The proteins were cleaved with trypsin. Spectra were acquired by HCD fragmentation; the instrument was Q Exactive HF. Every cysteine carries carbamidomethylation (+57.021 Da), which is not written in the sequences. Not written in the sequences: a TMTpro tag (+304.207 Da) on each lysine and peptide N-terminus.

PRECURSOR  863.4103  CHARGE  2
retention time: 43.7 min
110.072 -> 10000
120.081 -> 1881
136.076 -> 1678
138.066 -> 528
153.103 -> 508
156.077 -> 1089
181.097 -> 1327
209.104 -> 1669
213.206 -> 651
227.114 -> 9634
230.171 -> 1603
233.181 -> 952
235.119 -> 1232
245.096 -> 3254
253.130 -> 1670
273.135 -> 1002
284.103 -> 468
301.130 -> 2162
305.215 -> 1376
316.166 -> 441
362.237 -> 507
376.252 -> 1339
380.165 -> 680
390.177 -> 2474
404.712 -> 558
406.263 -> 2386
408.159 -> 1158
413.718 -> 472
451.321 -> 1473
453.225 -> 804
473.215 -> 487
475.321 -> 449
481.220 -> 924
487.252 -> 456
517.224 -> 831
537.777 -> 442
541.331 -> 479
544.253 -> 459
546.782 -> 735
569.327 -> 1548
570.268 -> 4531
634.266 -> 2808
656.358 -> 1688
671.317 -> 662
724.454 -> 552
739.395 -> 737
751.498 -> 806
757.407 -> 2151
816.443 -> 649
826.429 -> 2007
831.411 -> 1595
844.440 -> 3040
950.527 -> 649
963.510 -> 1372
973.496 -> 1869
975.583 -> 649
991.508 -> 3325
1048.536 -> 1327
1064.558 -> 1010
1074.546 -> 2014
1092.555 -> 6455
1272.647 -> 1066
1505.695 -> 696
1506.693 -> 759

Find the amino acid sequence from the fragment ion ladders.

The 2+ precursor at m/z 863.4103 corresponds to a neutral mass of 1724.806 Da.

y series (read from the C-terminus; start 19.018, water plus a proton):
y2 227.114: +208.096 = a gap (could be A + H, in either order)
y3 390.177: +163.063 = Y
y5 634.266: +244.089 = a gap (could be D + E, or M(+15.99) + P, in either order)
Last y -> MH+ (whole peptide): 1091.55 = a stretch that the mass alone does not identify

b ladder, starting at 1.007 for a proton, read from the N-terminus:
b1 406.263: +405.256 = T with the terminal +304.21
b2 569.327: +163.064 = Y
b3 656.358: +87.031 = S
b4 757.407: +101.049 = T
b5 844.440: +87.033 = S
b6 991.508: +147.068 = F
b7 1092.555: +101.047 = T

That gives TYSTSFT<244.089>Y<208.096>; these steps do not settle the rest.

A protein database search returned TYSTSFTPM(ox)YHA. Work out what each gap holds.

- PM(ox): calculated 244.088, observed 244.089
- HA: calculated 208.096, observed 208.096
Whole peptide: calculated 1724.804 Da, measured 1724.806.

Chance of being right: 98%
Fragment ions:
- y2+, 227.114
- y3+, 390.177
- y5+, 634.266
- b1+, 406.263
- b2+, 569.327
- b3+, 656.358
- b4+, 757.407
- b5+, 844.440
- b6+, 991.508
- b7+, 1092.555
- y2-H2O+, 209.104
- y4-CH4SO+, 473.215
- y5-CH4SO+, 570.268
- y6-CH4SO+, 671.317
- b4-H2O+, 739.395
- b5-H2O+, 826.429
- b6-H2O+, 973.496
- b7-H2O+, 1074.546
- b9-CH4SO+, 1272.647
- a2+, 541.331
- a5+, 816.443
- a6+, 963.510
- a7+, 1064.558
- prec-CH4SO++, 831.411
- int. PM(ox), 245.096
- int. YH-CO, 273.135
- int. YH, 301.130
- int. PM(ox)Y, 408.159
- immonium H, 110.072
- immonium F, 120.081
- immonium Y, 136.076
- cleaved tag, 305.215